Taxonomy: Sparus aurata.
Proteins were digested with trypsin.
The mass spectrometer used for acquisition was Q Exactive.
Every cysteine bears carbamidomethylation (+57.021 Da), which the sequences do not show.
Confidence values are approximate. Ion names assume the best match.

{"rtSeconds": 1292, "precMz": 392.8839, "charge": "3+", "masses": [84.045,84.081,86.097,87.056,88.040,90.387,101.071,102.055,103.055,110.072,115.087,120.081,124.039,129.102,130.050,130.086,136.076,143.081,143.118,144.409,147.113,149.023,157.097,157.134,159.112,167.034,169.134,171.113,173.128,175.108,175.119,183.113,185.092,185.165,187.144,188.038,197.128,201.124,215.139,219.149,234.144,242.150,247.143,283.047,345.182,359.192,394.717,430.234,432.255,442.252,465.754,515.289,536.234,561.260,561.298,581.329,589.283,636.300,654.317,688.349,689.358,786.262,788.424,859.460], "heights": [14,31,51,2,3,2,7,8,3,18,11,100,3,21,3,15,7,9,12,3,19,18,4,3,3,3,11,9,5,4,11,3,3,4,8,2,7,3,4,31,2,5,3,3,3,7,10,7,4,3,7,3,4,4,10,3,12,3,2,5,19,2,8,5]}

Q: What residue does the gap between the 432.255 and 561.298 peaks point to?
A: That is a gap of 129.043, so it matches glutamate (E) (residue mass 129.043).

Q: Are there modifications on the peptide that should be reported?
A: No.

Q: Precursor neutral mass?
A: It comes to 1175.630 Da, via (m/z − 1.00728) × 3.

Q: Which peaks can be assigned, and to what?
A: 84.045 immonium E-H2O | 84.081 immonium K-NH3 | 101.071 immonium Q | 102.055 immonium E | 120.081 immonium F | 129.102 y1-H2O | 130.086 y1-NH3 | 147.113 y1 | 219.149 a2 | 242.150 int(VAA) | 247.143 b2 | 345.182 y5²⁺ | 394.717 y6²⁺ | 430.234 y7²⁺ | 432.255 y3 | 465.754 y8²⁺ | 515.289 y9²⁺ | 561.298 y4 | 689.358 y5 | 788.424 y6 | 859.460 y7

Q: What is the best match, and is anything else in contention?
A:
* FVAAVQEREK (99%)

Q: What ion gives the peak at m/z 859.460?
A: The peak at m/z 859.460 is y7: the last 7 residues (AVQEREK), charge 1+.

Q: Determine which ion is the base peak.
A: That peak, m/z 120.081, is immonium F: the immonium ion of phenylalanine.

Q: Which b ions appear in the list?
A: b2.

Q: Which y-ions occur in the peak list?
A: y1, y3, y4, y5, y6, y7, y8 and y9.